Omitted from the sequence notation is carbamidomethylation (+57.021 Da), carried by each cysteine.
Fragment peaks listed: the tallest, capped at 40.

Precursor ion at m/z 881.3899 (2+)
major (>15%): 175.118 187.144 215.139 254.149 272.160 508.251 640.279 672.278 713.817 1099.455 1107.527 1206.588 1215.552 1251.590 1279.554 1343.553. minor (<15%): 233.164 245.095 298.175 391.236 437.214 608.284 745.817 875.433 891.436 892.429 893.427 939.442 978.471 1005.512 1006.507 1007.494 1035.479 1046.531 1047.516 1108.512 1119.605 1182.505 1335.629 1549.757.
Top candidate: GTLFPM[Oxidation]CGM[Oxidation]NLAFDR
Estimated confidence: 99%
Elemental formula: C75H116N20O23S3 | Matched intensity: 67% | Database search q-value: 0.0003 | Measured neutral mass: 1760.765 Da
Annotation:
  175.12 y(1)
  187.14 internal TL-CO
  215.14 internal TL
  245.10 internal PM[Oxidation]
  254.15 b(3)-H2O
  272.16 b(3)
  437.21 y(3)
  508.25 y(4)
  640.28 y(11)-CH4SO++
  672.28 y(11)++
  713.82 y(12)-CH4SO++
  745.82 y(12)++
  875.43 y(8)-CH4SO
  939.44 y(8)
  1099.46 y(9)
  1182.51 y(10)-CH4SO
  1279.55 y(11)-CH4SO
  1343.55 y(11)

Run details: Origin (species): Nicotiana benthamiana. Recorded for this sample: material: leaf; treatment: biotin labelling; extract: streptavidin enrichment of biotinylated proteins. The digestion used trypsin. The spectra come from Q Exactive, and fragmentation was by HCD.